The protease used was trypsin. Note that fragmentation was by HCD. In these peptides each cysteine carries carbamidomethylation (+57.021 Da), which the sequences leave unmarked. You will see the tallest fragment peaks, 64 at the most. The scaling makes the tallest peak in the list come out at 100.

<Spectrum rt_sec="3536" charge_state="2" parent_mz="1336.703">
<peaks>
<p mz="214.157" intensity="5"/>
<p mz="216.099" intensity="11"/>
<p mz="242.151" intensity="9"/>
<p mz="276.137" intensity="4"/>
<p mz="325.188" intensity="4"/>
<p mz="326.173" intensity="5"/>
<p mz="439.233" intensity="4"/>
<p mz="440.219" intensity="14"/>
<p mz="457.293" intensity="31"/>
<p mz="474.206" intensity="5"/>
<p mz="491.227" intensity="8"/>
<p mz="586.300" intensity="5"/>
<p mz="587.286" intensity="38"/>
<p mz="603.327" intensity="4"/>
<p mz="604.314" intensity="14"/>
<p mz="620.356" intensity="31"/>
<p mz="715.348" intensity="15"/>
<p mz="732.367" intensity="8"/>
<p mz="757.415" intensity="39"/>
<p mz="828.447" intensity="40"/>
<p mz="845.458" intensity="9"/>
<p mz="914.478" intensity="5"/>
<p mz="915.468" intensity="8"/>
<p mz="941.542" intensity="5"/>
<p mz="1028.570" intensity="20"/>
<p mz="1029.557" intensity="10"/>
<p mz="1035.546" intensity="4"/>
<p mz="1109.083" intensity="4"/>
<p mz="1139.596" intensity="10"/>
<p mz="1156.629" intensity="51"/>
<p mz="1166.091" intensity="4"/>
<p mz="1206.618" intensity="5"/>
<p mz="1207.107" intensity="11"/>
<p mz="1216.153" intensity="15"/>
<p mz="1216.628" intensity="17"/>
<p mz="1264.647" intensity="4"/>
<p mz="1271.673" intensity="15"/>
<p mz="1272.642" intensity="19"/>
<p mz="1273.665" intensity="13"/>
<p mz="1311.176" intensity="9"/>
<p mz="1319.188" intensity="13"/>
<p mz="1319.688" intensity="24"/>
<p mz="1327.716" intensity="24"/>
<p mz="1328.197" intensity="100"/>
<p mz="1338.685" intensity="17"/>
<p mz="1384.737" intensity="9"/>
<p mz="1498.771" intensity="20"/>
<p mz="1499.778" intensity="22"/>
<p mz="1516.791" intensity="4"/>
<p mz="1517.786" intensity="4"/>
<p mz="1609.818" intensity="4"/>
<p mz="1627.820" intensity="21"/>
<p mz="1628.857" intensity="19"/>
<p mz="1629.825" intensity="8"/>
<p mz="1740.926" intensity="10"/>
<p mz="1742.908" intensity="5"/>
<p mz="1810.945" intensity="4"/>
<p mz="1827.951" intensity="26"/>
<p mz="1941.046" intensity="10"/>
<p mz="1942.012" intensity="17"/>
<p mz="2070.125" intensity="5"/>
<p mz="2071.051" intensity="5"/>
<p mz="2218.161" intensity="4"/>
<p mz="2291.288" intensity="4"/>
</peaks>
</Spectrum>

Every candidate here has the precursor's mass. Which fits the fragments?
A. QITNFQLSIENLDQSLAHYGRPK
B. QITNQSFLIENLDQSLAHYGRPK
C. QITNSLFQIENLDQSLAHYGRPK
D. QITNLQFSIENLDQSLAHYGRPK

Answer: A
Ion types: b and y; matched: 21 for A, 15 for B, 15 for C and 18 for D.

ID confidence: 99%
Peak identities: a2 at 214.16; internal TN at 216.10; b2 at 242.15; internal FQ at 276.14; b3-H2O at 325.19; b3-NH3 at 326.17; b4-H2O at 439.23; b4-NH3 at 440.22; y4 at 457.29; internal TNFQ at 491.23; b5-H2O at 586.30; b5-NH3 at 587.29; y5-NH3 at 603.33; b5 at 604.31; y5 at 620.36; b6-NH3 at 715.35; b6 at 732.37; y6 at 757.42; y7 at 828.45; b7 at 845.46; y16 2+ at 914.48; b8-NH3 at 915.47; y8 at 941.54; y9 at 1028.57; y10-NH3 at 1139.60; y10 at 1156.63; b21-NH3 2+ at 1206.62; y21-H2O 2+ at 1207.11; y21 2+ at 1216.15; y11 at 1271.67; y22 2+ at 1272.64; prec-H2O 2+ at 1327.72; prec-NH3 2+ at 1328.20; y12 at 1384.74; y13 at 1498.77; b13-NH3 at 1499.78; b13 at 1516.79; b13 M+1 at 1517.79; y14-H2O at 1609.82; y14 at 1627.82; y15 at 1740.93; y16-NH3 at 1810.95; y16 at 1827.95; y17 at 1941.05